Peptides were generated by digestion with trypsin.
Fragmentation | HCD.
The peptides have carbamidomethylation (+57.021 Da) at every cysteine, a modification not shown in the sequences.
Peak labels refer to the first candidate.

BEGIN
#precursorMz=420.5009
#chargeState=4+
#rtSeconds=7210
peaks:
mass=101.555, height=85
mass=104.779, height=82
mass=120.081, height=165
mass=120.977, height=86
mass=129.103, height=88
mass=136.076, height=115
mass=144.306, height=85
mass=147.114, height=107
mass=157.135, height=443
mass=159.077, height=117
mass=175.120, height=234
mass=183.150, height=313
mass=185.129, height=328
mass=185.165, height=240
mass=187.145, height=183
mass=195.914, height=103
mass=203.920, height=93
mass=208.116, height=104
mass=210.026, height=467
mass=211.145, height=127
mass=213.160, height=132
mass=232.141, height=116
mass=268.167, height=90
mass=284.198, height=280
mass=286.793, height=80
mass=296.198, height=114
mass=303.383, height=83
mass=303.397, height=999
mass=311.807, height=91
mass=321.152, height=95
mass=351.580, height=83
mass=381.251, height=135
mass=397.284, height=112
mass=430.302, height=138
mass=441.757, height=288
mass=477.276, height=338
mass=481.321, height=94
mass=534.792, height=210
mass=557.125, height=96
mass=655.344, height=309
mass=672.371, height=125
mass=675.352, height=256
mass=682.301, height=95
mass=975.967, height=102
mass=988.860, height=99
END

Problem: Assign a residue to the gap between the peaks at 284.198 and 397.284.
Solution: A difference of 113.086 is observed; it matches leucine or isoleucine (L/I), residue mass 113.084.

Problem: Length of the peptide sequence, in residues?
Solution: The peptide is 15 residues long.

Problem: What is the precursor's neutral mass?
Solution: It comes to 1677.974 Da, via (m/z − 1.00728) × 4.

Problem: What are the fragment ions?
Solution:
* 175.12 = y1 +R
* 672.37 = y5
* 441.76 = y7^2 +PI
* 477.28 = y8^2 +A
* 534.79 = y9^2 +D
* 185.13 = b2 +AL
* 284.20 = b3 +V
* 397.28 = b4 +L
* 655.34 = y5-NH3
* 157.14 = a2
* 120.08 = immonium F

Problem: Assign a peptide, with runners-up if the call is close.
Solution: ALVLTIDAPIFGHRR
Conf.: 0.99
Could also be: none

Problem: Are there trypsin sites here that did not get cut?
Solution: Cleavage did not occur after R14; the total is 1.

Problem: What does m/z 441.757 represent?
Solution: That peak, m/z 441.757, is y7^2: the last 7 residues (PIFGHRR), charge 2+.

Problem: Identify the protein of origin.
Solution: (S)-2-hydroxy-acid oxidase (CG18003-RC, A1Z8D2), residues 186 to 200 (shared; other genes: 3).

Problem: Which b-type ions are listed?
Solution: b2, b3 and b4.